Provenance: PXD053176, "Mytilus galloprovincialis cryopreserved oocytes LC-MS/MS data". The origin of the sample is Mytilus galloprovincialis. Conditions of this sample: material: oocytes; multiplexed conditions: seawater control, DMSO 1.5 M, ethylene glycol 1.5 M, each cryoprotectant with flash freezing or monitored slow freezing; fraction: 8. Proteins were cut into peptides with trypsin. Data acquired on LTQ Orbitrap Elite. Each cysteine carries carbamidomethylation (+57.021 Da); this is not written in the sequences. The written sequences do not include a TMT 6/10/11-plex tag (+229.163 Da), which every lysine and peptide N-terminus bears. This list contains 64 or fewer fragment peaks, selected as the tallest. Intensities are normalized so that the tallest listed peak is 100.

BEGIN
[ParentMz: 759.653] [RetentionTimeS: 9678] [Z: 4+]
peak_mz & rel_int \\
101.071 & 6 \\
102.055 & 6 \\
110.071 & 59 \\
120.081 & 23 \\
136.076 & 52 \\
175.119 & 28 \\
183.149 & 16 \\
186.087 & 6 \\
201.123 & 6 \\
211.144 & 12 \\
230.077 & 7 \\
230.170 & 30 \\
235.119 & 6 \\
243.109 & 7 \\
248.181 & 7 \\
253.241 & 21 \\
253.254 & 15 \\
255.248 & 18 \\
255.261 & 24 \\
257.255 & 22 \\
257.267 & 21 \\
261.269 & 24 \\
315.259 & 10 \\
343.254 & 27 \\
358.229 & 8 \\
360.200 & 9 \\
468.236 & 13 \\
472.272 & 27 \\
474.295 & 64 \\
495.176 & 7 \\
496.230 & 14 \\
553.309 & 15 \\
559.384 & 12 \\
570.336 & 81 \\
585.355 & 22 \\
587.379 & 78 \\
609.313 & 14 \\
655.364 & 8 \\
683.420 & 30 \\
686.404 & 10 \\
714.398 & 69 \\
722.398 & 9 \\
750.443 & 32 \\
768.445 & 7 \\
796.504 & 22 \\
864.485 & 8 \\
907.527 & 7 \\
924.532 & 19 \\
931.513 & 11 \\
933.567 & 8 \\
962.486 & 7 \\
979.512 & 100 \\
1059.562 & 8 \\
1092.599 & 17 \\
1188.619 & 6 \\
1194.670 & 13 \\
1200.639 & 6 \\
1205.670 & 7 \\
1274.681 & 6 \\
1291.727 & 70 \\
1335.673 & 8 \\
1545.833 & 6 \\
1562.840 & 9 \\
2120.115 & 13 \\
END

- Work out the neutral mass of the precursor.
  3034.583 Da, obtained as 4 × (m/z − 1.00728).

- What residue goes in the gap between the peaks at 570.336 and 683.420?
  Gap: 113.084 | Match: leucine or isoleucine (L/I) | Residue mass: 113.084

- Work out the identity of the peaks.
  175.119 y1 +R, 360.200 y3 +GQ, 570.336 y5 +PL, 683.420 y6 +L, 796.504 y7 +L, 933.567 y8 +H, 1194.670 y11 +GGF, 1291.727 y12 +P, 343.254 b1 +L, 474.295 b2 +M, 587.379 b3 +I, 750.443 b4 +Y, 864.485 b5 +N, 979.512 b6 +D, 1092.599 b7 +I, 1205.670 b8 +I, 553.309 y5-NH3, 962.486 b6-NH3, 315.259 a1, 559.384 a3, 183.149 LP-CO internal, 186.087 GQ internal, 211.144 LP internal, 230.077 ND internal, 235.119 HP internal, 243.109 QN internal, 496.230 PGGFH internal, 609.313 PGGFHL internal, 101.071 imm(Q), 110.071 imm(H), 120.081 imm(F), 136.076 imm(Y), 230.170 whole tag

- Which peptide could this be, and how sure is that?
  #1 LMIYNDIIQNCHPGGFHLLPLGQR - secure, 99%
Apparently also in the isolation window: QNLEPLFEQYINNLRR (3+, m/z 759.42): 472.272 b2, 585.355 b3, 714.398 b4, 924.532 b6, 1200.639 b8, 1562.840 y12